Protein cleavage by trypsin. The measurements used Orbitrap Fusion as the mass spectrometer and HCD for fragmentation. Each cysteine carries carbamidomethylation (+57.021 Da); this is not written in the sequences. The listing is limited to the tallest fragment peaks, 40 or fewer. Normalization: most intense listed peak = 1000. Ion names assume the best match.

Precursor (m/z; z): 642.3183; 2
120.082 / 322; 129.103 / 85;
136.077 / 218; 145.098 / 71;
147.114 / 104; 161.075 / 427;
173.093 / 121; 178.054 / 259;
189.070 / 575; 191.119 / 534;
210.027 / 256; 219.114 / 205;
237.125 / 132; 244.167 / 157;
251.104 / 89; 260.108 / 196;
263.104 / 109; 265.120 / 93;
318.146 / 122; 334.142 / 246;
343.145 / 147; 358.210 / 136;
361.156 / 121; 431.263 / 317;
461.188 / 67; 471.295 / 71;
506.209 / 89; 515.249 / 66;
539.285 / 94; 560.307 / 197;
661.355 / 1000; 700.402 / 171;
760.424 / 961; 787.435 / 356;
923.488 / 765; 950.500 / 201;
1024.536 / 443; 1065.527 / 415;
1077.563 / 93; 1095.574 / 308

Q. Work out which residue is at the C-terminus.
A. Lysine (K)

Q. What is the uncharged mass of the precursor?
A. Subtract 1.00728 from the m/z and multiply the result by 2: 1282.622 Da.

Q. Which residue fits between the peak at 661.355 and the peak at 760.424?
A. The peaks are 99.069 apart, matching valine (V) with residue mass 99.068.

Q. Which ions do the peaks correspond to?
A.
- y1, 147.114
- y4, 431.263
- y5, 560.307
- y6, 661.355
- y7, 760.424
- y8, 923.488
- y9, 1024.536
- y10, 1095.574
- b2, 189.070
- b3, 260.108
- b4, 361.156
- y1-H2O, 129.103
- y10-H2O, 1077.563
- y10-H2O^2+, 539.285
- b4-H2O, 343.145
- b5-H2O, 506.209
- a2, 161.075
- AT-CO internal, 145.098
- AT internal, 173.093
- TY-CO internal, 237.125
- TY internal, 265.120
- imm Y, 136.077

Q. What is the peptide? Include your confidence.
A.
1. GMATYVTEGNLK | 99%